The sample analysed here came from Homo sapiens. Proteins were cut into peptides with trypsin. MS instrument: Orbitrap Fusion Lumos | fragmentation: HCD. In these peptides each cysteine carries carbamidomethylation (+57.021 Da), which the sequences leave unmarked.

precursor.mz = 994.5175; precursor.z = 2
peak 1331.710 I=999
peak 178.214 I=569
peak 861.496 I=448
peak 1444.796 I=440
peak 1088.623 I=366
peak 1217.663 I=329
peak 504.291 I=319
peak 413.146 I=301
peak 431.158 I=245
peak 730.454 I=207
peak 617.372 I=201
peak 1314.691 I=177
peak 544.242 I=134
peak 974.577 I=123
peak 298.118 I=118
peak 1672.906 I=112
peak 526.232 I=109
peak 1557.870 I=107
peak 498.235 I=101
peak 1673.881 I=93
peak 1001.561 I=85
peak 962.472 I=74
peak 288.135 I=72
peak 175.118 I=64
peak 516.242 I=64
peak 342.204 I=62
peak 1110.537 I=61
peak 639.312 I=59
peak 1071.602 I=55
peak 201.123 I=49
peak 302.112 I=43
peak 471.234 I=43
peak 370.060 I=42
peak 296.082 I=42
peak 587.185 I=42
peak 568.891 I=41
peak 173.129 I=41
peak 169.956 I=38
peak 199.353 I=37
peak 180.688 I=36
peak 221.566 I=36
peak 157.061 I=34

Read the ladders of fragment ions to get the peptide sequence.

Neutral precursor mass: 1987.020 Da, from m/z 994.5175 at charge 2+.

With water plus a proton (19.018) as the starting point, the y ladder from the C-terminus reads:
y1 175.118: +156.100 = R
y? 504.291: +329.173 = a stretch that the mass alone does not identify
y? 617.372: +113.081 = L/I
y? 730.454: +113.082 = L/I
y? 861.496: +131.042 = M
y? 974.577: +113.081 = L/I
y? 1088.623: +114.046 = N
y? 1217.663: +129.040 = E
y? 1331.710: +114.047 = N
y? 1444.796: +113.086 = L/I
y? 1557.870: +113.074 = L/I
y? 1672.906: +115.036 = D
End of the y ladder to MH+: 315.12 = perhaps E + W (order unknown)

b series from the N-terminal end, starting value H+ (1.007):
b? 431.158: +430.151 = a stretch that the mass alone does not identify
b? 544.242: +113.084 = L/I

What the steps support is <gap 315.12>DLLNENLMLL<gap 329.173>R; they leave the rest open. Leu and Ile weigh the same, so both are written L.

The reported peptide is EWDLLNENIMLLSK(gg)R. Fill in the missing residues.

Gap 315.12 -> EW (315.122)
Gap 329.173 -> SK(gg) (329.170)
Total: 1987.020 Da calculated, 1987.020 Da from the precursor.

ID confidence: 99%
Assignments: y1 +R (175.118), y3 +SK(gg) (504.291), y4 +L (617.372), y5 +L (730.454), y6 +M (861.496), y7 +I (974.577), y8 +N (1088.623), y9 +E (1217.663), y10 +N (1331.710), y11 +L (1444.796), y12 +L (1557.870), y13 +D (1672.906), b3 +EWD (431.158), b4 +L (544.242), y8-NH3 (1071.602), y10-NH3 (1314.691), b2-H2O (298.118), b3-H2O (413.146), b4-H2O (526.232), b5-H2O (639.312), a2 (288.135), a4 (516.242), int(LS-CO) (173.129), int(LS) (201.123), int(WD) (302.112), int(DLL) (342.204)